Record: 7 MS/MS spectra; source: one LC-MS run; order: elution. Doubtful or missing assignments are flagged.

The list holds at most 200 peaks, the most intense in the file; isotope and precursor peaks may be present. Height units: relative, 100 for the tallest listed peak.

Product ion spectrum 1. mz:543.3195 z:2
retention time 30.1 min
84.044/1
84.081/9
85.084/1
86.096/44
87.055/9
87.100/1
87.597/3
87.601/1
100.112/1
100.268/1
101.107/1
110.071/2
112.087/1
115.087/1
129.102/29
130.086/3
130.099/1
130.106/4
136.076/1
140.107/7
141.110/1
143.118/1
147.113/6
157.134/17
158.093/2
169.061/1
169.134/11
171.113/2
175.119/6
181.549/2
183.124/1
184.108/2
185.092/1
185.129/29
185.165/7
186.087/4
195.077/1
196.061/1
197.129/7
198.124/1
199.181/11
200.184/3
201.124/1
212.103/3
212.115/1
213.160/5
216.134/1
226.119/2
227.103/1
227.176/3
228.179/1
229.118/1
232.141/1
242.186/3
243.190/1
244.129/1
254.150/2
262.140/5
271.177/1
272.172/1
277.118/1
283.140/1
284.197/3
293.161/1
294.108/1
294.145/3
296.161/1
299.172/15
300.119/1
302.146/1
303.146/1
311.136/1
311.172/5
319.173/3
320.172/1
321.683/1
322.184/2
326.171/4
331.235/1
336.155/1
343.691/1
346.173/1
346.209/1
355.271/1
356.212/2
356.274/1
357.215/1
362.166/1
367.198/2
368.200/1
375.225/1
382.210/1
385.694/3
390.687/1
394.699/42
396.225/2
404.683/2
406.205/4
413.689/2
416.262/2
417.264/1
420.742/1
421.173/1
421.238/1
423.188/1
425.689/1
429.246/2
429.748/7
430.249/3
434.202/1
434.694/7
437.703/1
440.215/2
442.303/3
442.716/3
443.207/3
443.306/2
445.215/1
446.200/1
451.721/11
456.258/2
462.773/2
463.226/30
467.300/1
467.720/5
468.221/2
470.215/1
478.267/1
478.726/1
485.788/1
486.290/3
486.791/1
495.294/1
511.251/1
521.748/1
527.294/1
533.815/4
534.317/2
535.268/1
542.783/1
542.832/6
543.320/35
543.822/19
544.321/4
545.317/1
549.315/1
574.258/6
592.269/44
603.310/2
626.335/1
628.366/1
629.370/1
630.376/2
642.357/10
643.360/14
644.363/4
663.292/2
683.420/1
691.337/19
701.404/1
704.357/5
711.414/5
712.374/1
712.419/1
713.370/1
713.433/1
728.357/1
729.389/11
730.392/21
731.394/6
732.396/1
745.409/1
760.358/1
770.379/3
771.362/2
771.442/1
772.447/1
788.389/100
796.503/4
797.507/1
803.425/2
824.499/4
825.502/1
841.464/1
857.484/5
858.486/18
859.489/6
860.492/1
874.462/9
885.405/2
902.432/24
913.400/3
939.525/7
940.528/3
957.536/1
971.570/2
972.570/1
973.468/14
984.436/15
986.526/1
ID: ALRDAK(prop)LDK
Confidence: 50%
Neutral mass: 1084.624 Da
Marked peaks: 84.081 [imm(K-NH3)], 85.084 [imm(K-NH3) isotope], 86.096 [imm(L/I)], 87.100 [imm(L/I) isotope], 101.107 [imm(K)], 112.087 [imm(R-NH3)], 129.102 [y1-H2O], 130.086 [y1-NH3], 130.106 [y1-H2O isotope], 147.113 [y1], 157.134 [a2], 185.129 [b2], 244.129 [y2-H2O], 262.140 [y2], 356.212 [b6^2+], 357.215 [y3-H2O], 375.225 [y3], 456.258 [b4], 527.294 [b5], 543.320 [precursor^2+], 543.822 [precursor^2+ isotope], 544.321 [precursor^2+ 2nd isotope], 630.376 [y5], 683.420 [a6], 711.414 [b6], 712.419 [b6 isotope], 745.409 [y6], 796.503 [a7], 797.507 [a7 isotope], 824.499 [b7], 825.502 [b7 isotope], 939.525 [b8], 940.528 [b8 isotope]

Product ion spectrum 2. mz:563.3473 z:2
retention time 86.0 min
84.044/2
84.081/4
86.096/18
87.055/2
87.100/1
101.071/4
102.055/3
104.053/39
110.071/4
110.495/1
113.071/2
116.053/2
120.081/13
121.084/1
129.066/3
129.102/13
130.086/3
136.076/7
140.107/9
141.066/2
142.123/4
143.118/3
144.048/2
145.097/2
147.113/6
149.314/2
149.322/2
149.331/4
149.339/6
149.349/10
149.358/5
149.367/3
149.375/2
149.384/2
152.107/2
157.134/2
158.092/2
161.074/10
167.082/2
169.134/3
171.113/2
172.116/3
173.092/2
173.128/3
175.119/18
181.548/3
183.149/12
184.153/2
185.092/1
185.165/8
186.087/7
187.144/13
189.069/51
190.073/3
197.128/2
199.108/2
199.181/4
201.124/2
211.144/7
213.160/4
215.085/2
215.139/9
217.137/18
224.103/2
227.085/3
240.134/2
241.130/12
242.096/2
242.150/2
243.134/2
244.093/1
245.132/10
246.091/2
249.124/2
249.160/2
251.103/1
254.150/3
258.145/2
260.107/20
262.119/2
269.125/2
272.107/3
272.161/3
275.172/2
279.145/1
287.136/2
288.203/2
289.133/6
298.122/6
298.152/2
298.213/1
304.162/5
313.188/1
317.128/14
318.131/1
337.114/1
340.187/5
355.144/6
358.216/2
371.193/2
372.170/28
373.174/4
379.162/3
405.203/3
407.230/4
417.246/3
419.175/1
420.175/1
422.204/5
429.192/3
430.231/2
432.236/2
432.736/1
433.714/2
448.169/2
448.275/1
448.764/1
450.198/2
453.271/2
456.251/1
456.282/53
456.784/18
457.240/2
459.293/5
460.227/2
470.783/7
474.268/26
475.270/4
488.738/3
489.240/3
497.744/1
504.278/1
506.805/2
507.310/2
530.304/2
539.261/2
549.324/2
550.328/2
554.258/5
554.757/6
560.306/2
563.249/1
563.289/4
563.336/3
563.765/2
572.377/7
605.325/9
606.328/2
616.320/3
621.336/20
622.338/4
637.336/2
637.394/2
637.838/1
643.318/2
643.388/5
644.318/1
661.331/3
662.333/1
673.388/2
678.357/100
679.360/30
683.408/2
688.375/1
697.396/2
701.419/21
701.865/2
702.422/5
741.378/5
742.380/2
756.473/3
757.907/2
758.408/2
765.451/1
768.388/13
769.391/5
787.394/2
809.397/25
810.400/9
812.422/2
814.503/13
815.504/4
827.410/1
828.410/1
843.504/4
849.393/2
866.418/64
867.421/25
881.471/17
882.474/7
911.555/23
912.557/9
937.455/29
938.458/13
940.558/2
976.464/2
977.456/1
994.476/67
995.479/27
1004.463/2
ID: LTPLELK(prop)QK
Confidence: 90%
Mass error: -0.4 ppm; Intensity explained: 18%; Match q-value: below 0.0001; Neutral mass: 1124.680 Da
Marked peaks: 84.044 [imm(E-H2O)], 84.081 [imm(K-NH3)], 86.096 [imm(L/I)], 87.100 [imm(L/I) isotope], 101.071 [imm(Q)], 102.055 [imm(E)], 129.102 [y1-H2O], 130.086 [y1-NH3], 147.113 [y1], 187.144 [a2], 197.128 [b2-H2O], 215.139 [b2], 258.145 [y2-NH3], 275.172 [y2], 456.282 [y7^2+], 456.784 [y7^2+ isotope], 459.293 [y3], 506.805 [y8^2+], 507.310 [y8^2+ isotope], 572.377 [y4], 683.408 [y5-H2O], 701.419 [y5], 702.422 [y5 isotope], 814.503 [y6], 815.504 [y6 isotope], 911.555 [y7], 912.557 [y7 isotope]

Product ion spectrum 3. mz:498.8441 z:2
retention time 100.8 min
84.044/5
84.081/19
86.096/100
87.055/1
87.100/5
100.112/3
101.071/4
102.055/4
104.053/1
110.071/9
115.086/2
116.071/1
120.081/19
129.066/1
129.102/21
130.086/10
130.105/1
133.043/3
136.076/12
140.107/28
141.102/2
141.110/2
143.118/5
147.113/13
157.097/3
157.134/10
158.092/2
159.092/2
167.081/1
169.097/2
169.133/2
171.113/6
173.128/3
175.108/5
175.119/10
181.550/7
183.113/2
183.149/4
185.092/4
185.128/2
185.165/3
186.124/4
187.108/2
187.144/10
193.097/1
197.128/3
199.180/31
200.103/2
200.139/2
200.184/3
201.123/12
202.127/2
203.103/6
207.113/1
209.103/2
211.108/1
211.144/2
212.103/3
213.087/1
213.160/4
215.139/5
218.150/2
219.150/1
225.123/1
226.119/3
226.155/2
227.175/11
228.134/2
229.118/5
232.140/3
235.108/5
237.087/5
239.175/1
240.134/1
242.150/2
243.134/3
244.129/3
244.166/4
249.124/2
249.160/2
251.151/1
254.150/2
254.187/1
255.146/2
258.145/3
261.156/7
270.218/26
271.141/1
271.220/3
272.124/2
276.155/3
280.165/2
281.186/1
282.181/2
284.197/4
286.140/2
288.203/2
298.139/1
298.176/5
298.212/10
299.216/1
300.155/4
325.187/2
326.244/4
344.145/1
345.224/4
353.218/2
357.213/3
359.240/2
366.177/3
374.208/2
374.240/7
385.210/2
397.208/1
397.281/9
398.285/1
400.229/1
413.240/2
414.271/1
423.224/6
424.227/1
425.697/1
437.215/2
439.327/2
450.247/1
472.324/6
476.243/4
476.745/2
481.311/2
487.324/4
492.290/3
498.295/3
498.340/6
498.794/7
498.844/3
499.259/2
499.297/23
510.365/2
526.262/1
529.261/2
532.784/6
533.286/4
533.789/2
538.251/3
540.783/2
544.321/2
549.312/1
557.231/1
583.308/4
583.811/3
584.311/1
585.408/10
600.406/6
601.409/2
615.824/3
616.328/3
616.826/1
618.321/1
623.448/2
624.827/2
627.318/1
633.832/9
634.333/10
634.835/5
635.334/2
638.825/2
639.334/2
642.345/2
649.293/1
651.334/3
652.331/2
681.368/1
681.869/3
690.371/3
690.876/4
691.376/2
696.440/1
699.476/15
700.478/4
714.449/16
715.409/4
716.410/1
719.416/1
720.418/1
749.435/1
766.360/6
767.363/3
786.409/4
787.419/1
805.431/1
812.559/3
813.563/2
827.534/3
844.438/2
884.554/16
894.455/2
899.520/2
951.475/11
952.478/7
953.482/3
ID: K(prop)LVLILNK
Confidence: 90%
Mass error: -0.7 ppm; Intensity explained: 33%; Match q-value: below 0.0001; Neutral mass: 995.674 Da
Marked peaks: 84.081 [imm(K-NH3)], 86.096 [imm(L/I)], 87.055 [imm(N)], 87.100 [imm(L/I) isotope], 129.102 [y1-H2O], 130.086 [y1-NH3], 130.105 [y1-H2O isotope], 147.113 [y1], 157.134 [a1], 244.129 [y2-NH3], 244.166 [y4^2+], 261.156 [y2], 270.218 [a2], 271.220 [a2 isotope], 281.186 [b2-NH3], 298.212 [b2], 299.216 [b2 isotope], 326.244 [LVL internal], 357.213 [y3-NH3], 374.240 [y3], 397.281 [b3], 398.285 [b3 isotope], 439.327 [LVLI internal], 487.324 [y4], 498.844 [precursor^2+], 510.365 [b4], 600.406 [y5], 601.409 [y5 isotope], 623.448 [b5], 699.476 [y6], 700.478 [y6 isotope], 812.559 [y7], 813.563 [y7 isotope]

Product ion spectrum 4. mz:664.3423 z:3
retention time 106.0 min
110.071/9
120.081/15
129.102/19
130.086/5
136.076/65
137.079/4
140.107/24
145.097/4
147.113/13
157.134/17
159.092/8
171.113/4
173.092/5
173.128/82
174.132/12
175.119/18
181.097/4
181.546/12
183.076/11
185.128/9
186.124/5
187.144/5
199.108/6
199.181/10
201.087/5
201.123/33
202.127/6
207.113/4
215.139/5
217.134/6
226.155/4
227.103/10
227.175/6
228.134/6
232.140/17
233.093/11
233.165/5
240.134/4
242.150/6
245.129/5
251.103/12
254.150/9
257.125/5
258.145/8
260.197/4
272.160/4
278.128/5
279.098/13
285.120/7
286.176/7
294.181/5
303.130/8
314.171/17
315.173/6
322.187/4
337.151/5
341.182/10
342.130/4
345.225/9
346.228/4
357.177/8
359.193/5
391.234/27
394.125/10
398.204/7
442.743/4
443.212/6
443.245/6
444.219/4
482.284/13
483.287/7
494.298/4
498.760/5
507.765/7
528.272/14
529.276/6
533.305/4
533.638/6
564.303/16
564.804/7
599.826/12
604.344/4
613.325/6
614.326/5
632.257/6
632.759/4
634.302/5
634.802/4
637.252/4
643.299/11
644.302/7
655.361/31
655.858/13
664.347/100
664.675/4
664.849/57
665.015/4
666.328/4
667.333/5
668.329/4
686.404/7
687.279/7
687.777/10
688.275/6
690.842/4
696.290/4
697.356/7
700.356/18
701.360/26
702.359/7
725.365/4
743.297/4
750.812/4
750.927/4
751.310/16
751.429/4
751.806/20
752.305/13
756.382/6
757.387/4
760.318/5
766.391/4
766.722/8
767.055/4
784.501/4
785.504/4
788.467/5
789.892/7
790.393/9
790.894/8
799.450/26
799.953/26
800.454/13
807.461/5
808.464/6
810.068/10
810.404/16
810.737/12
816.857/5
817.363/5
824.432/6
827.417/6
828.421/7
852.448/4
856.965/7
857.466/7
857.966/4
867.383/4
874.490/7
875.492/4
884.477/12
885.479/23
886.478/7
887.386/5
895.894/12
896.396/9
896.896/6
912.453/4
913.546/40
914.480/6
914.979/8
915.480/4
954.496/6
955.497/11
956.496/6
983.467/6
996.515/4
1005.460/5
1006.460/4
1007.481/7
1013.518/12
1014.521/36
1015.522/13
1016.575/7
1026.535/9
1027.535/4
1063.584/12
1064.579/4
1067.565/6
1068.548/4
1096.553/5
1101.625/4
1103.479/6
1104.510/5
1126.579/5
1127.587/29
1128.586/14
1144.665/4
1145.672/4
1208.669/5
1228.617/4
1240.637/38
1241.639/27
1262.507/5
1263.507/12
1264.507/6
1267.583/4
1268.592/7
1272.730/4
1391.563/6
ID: YDDPEVQKDIK(prop)NVPFK
Confidence: 75%
Neutral mass: 1990.005 Da
Marked peaks: 120.081 [imm(F)], 129.102 [y1-H2O], 130.086 [y1-NH3], 136.076 [imm(Y)], 137.079 [imm(Y) isotope], 147.113 [y1], 251.103 [a2], 279.098 [b2], 294.181 [y2], 391.234 [y3], 394.125 [b3], 533.305 [y13^3+], 533.638 [y13^3+ isotope], 604.344 [y5], 664.347 [precursor^3+], 686.404 [y11^2+], 750.927 [y12^2+], 751.429 [y12^2+ isotope], 788.467 [y6], 799.450 [y13^2+], 799.953 [y13^2+ isotope], 800.454 [y13^2+ 2nd isotope], 856.965 [y14^2+], 857.466 [y14^2+ isotope], 857.966 [y14^2+ 2nd isotope], 914.480 [y15^2+], 914.979 [y15^2+ isotope], 915.480 [y15^2+ 2nd isotope], 1016.575 [y8], 1144.665 [y9], 1145.672 [y9 isotope], 1272.730 [y10]

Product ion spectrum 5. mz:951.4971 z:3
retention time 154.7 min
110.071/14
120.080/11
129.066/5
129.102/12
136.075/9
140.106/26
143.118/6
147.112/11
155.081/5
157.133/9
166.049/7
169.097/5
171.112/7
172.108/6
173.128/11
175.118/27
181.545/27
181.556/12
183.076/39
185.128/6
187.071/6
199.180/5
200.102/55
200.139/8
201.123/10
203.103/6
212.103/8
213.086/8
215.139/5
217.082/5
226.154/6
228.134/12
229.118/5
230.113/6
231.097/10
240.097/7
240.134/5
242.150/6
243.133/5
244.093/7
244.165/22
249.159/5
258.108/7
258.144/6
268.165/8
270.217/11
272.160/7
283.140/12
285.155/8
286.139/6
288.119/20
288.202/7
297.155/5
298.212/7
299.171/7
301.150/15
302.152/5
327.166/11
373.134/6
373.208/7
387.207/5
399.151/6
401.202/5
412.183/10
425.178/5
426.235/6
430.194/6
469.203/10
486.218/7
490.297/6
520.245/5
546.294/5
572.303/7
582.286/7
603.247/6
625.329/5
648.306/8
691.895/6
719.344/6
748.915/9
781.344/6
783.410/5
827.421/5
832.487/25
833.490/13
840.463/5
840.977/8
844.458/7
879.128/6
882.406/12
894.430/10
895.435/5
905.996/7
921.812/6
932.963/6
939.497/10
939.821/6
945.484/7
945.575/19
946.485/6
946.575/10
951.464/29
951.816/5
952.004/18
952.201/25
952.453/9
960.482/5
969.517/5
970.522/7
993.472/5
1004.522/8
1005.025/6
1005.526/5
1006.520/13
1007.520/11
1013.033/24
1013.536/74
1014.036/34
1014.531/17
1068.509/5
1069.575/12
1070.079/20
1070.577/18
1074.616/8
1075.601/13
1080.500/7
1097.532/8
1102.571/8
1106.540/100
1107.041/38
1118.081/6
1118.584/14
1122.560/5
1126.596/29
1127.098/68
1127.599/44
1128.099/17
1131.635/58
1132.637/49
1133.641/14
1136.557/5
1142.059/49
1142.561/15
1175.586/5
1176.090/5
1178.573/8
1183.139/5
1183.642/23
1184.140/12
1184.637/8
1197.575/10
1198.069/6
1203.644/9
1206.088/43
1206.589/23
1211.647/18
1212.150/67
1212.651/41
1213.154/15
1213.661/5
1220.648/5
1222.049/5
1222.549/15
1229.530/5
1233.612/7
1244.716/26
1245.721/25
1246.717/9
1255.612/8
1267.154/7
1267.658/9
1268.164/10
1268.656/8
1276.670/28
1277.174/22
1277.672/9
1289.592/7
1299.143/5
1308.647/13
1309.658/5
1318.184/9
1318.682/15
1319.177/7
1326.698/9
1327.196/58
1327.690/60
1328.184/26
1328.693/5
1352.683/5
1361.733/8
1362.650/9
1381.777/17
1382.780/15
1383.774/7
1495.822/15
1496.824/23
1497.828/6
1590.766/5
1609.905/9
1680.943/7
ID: AQTEGINISEEALNH(cam)LGEIGTKTTLR
Confidence: 40%
Competing matches: AQTEGINISEEALNHLGEIGTK(cam)TTLR, probability 30%
The site of the modification is ambiguous.
Neutral mass: 2851.469 Da
Marked peaks (first sequence): 110.071 [imm(H)], 172.108 [a2], 175.118 [y1], 183.076 [b2-NH3], 200.102 [b2], 272.160 [IGT internal], 283.140 [b3-H2O], 285.155 [GIN internal], 288.119 [TEG internal], 288.202 [y2], 299.171 [ALN internal], 301.150 [b3], 302.152 [b3 isotope], 401.202 [TEGI internal], 412.183 [b4-H2O], 430.194 [b4], 469.203 [b5-H2O], 490.297 [y4], 582.286 [b6-H2O], 691.895 [y12^2+], 748.915 [y13^2+], 827.421 [b8], 840.977 [y15^2+], 945.484 [precursor-H2O^3+], 1004.522 [y18-H2O^2+], 1005.025 [y18-H2O^2+ isotope], 1005.526 [y18-H2O^2+ 2nd isotope], 1013.536 [y18^2+], 1014.036 [y18^2+ isotope], 1014.531 [y18^2+ 2nd isotope], 1070.079 [y19^2+], 1070.577 [y19^2+ isotope], 1075.601 [y10], 1118.081 [y20-H2O^2+], 1118.584 [y20-NH3^2+], 1127.098 [y20^2+], 1127.599 [y20^2+ isotope], 1128.099 [y20^2+ 2nd isotope], 1183.642 [y21^2+], 1184.140 [y21^2+ isotope], 1184.637 [y21^2+ 2nd isotope], 1203.644 [y22-NH3^2+], 1212.150 [y22^2+], 1212.651 [y22^2+ isotope], 1213.154 [y22^2+ 2nd isotope], 1213.661 [y22^2+ 3rd isotope], 1276.670 [y23^2+], 1277.174 [y23^2+ isotope], 1277.672 [y23^2+ 2nd isotope], 1318.184 [y24-H2O^2+], 1318.682 [y24-H2O^2+ isotope], 1319.177 [y24-H2O^2+ 2nd isotope], 1327.196 [y24^2+], 1327.690 [y24^2+ isotope], 1328.184 [y24^2+ 2nd isotope], 1328.693 [y24^2+ 3rd isotope], 1496.824 [y13], 1497.828 [y13 isotope], 1609.905 [y14], 1680.943 [y15]

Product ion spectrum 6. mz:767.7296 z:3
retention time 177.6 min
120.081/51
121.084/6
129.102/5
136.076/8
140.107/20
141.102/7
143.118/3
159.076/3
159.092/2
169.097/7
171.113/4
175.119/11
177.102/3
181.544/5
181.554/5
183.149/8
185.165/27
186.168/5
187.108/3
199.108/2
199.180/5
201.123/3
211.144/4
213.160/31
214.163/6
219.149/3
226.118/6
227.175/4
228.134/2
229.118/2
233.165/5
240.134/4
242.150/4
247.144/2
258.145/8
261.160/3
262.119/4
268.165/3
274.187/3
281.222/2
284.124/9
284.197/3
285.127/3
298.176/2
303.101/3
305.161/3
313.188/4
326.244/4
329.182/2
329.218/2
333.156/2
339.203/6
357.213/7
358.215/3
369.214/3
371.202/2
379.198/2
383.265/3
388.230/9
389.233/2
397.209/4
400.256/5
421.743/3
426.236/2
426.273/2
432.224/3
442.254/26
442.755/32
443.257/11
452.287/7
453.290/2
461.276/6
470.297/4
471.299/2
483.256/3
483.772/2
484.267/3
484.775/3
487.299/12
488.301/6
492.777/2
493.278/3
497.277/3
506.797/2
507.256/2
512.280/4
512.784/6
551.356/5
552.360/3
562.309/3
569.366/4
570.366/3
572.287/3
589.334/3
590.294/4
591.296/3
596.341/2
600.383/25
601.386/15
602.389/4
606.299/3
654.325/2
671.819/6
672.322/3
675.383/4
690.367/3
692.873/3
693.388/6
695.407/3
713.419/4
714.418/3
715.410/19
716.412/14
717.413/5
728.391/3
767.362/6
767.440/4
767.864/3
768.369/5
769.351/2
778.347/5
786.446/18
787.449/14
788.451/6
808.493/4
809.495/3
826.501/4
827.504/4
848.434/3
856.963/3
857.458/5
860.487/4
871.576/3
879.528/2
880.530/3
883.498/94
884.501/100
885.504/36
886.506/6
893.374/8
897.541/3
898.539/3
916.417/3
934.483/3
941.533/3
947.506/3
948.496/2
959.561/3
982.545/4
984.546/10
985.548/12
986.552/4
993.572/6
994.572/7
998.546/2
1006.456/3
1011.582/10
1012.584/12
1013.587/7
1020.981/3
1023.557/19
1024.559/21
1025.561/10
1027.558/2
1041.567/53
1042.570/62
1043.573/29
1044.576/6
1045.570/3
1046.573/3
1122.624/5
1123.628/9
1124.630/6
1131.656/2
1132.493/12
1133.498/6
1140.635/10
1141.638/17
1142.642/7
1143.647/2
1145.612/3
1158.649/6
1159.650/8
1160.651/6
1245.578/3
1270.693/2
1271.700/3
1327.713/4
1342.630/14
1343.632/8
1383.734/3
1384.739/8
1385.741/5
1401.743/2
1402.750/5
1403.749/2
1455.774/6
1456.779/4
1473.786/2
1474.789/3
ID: unknown
Neutral mass: 2300.167 Da

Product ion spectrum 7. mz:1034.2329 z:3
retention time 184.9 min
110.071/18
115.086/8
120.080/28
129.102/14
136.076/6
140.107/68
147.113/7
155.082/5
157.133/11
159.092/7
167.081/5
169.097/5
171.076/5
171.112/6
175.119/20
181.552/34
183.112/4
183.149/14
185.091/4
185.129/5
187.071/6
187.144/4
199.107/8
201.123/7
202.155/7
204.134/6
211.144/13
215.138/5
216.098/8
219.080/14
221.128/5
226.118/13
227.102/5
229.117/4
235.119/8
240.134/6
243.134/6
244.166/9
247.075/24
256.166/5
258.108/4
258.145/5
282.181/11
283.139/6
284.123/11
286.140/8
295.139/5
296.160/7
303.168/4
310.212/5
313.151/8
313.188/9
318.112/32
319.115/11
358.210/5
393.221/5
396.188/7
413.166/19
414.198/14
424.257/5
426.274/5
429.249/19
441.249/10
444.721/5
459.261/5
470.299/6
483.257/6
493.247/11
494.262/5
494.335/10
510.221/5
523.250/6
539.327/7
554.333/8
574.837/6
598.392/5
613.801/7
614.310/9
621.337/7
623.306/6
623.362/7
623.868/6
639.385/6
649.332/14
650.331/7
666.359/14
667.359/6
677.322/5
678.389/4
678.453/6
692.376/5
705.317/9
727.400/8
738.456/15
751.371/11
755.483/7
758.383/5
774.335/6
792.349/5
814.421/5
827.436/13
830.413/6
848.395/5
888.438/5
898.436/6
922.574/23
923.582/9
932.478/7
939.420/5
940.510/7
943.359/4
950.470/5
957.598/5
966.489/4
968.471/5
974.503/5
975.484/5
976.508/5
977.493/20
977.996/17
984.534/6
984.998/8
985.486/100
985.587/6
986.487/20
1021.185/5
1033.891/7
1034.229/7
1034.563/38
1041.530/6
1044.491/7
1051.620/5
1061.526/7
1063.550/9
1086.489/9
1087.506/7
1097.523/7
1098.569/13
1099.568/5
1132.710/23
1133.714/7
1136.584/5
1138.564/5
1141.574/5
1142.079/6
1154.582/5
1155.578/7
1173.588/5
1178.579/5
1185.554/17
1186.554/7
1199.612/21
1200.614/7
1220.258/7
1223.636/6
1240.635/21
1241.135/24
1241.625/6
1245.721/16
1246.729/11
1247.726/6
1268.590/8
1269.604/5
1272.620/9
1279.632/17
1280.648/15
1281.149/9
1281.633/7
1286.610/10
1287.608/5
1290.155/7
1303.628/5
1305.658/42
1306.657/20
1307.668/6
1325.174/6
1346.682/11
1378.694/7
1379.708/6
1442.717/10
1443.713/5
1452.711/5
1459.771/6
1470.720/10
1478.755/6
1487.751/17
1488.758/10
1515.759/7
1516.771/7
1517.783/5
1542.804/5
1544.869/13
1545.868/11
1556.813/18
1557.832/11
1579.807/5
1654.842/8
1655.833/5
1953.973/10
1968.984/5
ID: K(prop)PFPLVK(prop)PLPGEEPLFTIPHTQEAFR
Confidence: 40%
Competing matches: (prop)-KPFPLVK(prop)PLPGEEPLFTIPHTQEAFR, probability 5%
The site of the modification is ambiguous.
Neutral mass: 3099.677 Da
Marked peaks (first sequence): 110.071 [imm(H)], 120.080 [imm(F)], 157.133 [a1], 175.119 [y1], 282.181 [b2], 284.123 [PGE internal], 310.212 [PLV internal], 358.210 [FPL internal], 393.221 [y3], 413.166 [PGEE internal], 429.249 [b3], 444.721 [y7^2+], 459.261 [PLFT internal], 493.247 [y8^2+], 494.262 [PLPGE internal], 494.335 [PLVK(prop) internal], 510.221 [PGEEP internal], 554.333 [PFPLV internal], 623.306 [PLPGEE internal], 639.385 [b5], 738.456 [b6], 751.371 [y6], 888.438 [y7], 922.574 [b7], 923.582 [b7 isotope], 940.510 [y24^3+], 984.998 [y17^2+], 985.486 [y8], 986.487 [y8 isotope], 1034.229 [precursor^3+], 1041.530 [y18^2+], 1098.569 [y9], 1099.568 [y9 isotope], 1132.710 [b9], 1133.714 [b9 isotope], 1199.612 [y10], 1200.614 [y10 isotope], 1346.682 [y11], 1459.771 [y12], 1544.869 [b13], 1545.868 [b13 isotope], 1556.813 [y13], 1968.984 [y17]

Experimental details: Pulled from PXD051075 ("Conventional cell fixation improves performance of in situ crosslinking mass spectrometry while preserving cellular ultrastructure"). Species listed for the study: Escherichia coli and Homo sapiens. Sample details: strain: A549; material: cells; treatment: 4% formaldehyde fixation; dose: 1 mM labeling reagent; time: 30 min labeling; medium: Ham's F-12K with 10% FBS. Enzymatic digestion was performed using trypsin. Instrument: Orbitrap Eclipse, HCD.